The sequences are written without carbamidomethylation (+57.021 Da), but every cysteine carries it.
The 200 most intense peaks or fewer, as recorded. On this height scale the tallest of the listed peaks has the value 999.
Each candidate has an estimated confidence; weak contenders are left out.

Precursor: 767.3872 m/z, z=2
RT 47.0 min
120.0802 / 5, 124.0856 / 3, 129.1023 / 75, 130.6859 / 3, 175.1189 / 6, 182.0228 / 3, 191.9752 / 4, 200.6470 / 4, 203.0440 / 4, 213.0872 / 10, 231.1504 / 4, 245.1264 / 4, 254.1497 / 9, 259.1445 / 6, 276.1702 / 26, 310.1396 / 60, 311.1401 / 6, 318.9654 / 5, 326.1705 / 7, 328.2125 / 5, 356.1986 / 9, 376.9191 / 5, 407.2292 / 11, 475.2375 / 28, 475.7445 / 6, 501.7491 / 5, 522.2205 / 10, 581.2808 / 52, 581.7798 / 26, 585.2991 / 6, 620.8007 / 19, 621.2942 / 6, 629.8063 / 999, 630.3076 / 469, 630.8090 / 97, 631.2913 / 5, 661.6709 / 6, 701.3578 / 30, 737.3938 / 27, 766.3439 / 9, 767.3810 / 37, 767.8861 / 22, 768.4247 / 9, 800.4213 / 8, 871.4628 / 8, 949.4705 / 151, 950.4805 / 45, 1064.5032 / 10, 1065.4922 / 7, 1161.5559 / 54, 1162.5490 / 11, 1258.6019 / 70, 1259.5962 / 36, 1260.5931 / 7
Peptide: FKPPDPDNTFLSR - probable
Mods: none; Share of listed intensity explained: 88%; Cleavages seen: 6 of 12; From protein: Modulator of apoptosis 1 (MOAP1, Q96BY2); Order not fixed by the main ion series: F1-K2, P6-D7, N8-S12
Peak annotations:
175.1189  y1+
737.3938  y6+
949.4705  y8+
475.2375  y8++
1064.5032  y9+
1161.5559  y10+
581.2808  y10++
1258.6019  y11+
629.8063  y11++
276.1702  b2+
585.2991  b5+
245.1264  y2-NH3+
620.8007  y11-H2O++
621.2942  y11-NH3++
259.1445  b2-NH3+
356.1986  b3-NH3+
213.0872  internal PD
310.1396  internal PPD
522.2205  internal PPDPD
120.0802  immonium F
311.1401  internal PPD M+1
581.7798  y10++ M+1
630.3076  y11++ M+1
630.8090  y11++ M+2
950.4805  y8+ M+1
1259.5962  y11+ M+1
1260.5931  y11+ M+2

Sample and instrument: The sample is from Homo sapiens. Fragmentation | HCD.